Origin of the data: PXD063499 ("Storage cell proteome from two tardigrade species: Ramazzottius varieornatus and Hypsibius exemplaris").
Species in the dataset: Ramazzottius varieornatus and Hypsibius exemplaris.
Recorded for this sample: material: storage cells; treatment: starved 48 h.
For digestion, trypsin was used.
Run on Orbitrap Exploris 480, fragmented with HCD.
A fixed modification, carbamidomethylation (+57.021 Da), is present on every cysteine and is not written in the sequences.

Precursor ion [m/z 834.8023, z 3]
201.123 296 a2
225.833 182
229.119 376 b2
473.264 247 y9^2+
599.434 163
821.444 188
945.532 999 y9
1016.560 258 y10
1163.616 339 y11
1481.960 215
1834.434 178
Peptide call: VETGVIKPGM(ox)LVVFAPTGLTTEVK, toss-up, 60%
Neutral mass: 2501.385 Da